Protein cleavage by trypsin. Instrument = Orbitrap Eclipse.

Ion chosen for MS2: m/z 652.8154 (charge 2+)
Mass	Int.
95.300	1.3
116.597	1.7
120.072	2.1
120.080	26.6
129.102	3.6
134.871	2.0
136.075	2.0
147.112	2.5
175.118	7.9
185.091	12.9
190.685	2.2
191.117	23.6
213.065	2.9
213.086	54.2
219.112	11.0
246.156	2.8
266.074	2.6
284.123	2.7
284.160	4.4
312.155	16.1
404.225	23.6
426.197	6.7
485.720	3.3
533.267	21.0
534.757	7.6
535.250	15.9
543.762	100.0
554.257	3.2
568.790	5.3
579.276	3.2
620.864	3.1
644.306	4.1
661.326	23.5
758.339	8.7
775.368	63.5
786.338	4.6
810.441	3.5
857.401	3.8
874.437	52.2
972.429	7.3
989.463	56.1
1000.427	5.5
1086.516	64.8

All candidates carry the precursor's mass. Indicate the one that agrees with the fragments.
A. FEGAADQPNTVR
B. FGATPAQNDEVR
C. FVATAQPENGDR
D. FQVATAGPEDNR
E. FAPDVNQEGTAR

Answer: E (FAPDVNQEGTAR).

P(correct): 99%
Explained peaks: imm F (120.080), y1 (175.118), internal PD-28 (185.091), a2 (191.117), internal PD (213.086), b2 (219.112), y2 (246.156), internal APD (284.123), internal PDV (312.155), y4 (404.225), internal PDVN (426.197), y5 (533.267), y10-18^2 (534.757), y10-17^2 (535.250), y10^2 (543.762), internal PDVNQ (554.257), y11^2 (579.276), b6 (644.306), y6 (661.326), y7-17 (758.339), y7 (775.368), y8 (874.437), y9-17 (972.429), y9 (989.463), y10 (1086.516)